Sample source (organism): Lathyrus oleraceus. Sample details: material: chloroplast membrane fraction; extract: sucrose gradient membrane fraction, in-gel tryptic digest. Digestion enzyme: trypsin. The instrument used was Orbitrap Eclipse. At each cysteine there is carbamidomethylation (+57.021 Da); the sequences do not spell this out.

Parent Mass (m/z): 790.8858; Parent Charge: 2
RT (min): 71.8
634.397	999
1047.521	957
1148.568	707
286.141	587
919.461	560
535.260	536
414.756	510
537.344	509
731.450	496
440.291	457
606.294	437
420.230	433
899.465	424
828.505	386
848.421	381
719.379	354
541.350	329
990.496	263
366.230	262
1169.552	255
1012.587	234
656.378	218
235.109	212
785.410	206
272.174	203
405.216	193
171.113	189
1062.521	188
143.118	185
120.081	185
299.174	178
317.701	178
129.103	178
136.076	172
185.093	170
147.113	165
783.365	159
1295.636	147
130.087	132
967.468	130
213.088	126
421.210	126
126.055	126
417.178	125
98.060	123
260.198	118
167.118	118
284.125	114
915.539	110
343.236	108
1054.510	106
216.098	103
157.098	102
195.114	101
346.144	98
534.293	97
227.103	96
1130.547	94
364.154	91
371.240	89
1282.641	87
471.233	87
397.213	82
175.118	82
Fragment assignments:
m/z 120.081: F immonium
m/z 129.103: y1-H2O
m/z 130.087: y1-NH3
m/z 143.118: a2
m/z 147.113: y1
m/z 171.113: b2
m/z 260.198: y2
m/z 286.141: b3
m/z 346.144: int DFT-H2O
m/z 364.154: int DFT
m/z 420.230: y3
m/z 535.260: y4
m/z 606.294: y5
m/z 719.379: y6
m/z 848.421: y7
m/z 919.461: y8
m/z 990.496: y9
m/z 1047.521: y10
m/z 1130.547: y11-H2O
m/z 1148.568: y11
m/z 1295.636: y12
Match: VADFTGAAELAN[Deamidated]CLK (0.99)
Formula: C68H109N17O24S
Cleavages seen: 13 of 14
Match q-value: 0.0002
Measured neutral mass: 1579.757 Da
Order not fixed by the main ion series: V1-A2